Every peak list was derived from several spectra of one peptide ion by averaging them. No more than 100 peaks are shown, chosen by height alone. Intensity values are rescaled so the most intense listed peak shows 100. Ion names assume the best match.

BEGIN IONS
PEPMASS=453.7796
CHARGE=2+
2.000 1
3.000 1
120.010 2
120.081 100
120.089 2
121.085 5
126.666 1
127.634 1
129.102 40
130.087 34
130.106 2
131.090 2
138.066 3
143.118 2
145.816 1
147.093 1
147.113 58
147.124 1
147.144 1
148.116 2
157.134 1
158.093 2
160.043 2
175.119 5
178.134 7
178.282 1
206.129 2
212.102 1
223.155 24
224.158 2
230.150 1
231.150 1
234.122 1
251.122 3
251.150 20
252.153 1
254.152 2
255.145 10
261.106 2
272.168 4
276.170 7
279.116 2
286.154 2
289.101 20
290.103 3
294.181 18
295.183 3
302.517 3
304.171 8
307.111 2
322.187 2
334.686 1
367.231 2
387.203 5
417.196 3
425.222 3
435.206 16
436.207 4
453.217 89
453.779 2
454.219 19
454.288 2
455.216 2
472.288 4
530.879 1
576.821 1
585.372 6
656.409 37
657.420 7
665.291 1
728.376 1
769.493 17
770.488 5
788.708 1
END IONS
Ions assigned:
- y1, 175.119
- y2, 272.168
- y4, 472.288
- y5, 585.372
- y6, 656.409
- y7, 769.493
- b2, 251.150
- b3, 322.187
- y1-NH3, 158.093
- y2-NH3, 255.145
- a2, 223.155
- parent++, 453.779
- a2 13C, 224.158
- b2 13C, 252.153
- parent++ 13C, 454.288
- y6 13C, 657.420
- y7 13C, 770.488
Matches: {"HLALSIPR": "99%"}
PTMs: none | Calculated mass: 905.5447 Da | Explained intensity: 23% | Backbone bonds with an ion: 6 of 7 | Residues whose order the peaks leave open: S5-I6

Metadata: Taxonomy: Escherichia coli. Precursors were fragmented using HCD.